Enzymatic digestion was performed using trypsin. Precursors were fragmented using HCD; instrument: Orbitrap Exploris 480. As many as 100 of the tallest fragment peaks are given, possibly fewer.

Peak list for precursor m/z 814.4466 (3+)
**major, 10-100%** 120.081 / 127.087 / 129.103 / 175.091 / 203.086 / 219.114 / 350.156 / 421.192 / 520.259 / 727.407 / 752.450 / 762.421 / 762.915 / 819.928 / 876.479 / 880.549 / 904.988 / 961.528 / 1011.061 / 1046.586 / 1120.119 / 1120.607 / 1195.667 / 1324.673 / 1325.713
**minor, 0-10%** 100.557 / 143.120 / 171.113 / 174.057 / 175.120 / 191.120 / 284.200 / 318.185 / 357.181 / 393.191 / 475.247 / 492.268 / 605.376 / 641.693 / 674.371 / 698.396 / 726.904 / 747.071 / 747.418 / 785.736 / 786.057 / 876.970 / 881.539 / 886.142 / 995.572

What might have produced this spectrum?
AMFAVLGIDAKEAEDKFGFLLR (confidence 0.90)

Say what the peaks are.
120.081 (F immonium); 143.120 (int. AV-CO); 171.113 (int. AV); 175.091 (a2); 175.120 (y1); 191.120 (int. FA-CO); 203.086 (b2); 219.114 (int. FA); 284.200 (int. AVL); 318.185 (int. FAV); 350.156 (b3); 357.181 (int. GIDA); 421.192 (b4); 492.268 (a5); 520.259 (b5); 605.376 (y5); 726.904 (y12++); 727.407 (y12++ M+1); 752.450 (y6); 762.421 (y13++); 819.928 (y14++); 876.479 (y15++); 880.549 (y7); 904.988 (y16++); 961.528 (y17++); 995.572 (y8); 1011.061 (y18++); 1046.586 (y19++); 1120.119 (y20++); 1195.667 (y10)

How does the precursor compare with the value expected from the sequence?
+14.5 ppm, based on a calculated m/z of 814.4348.

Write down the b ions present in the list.
b2, b3, b4 and b5.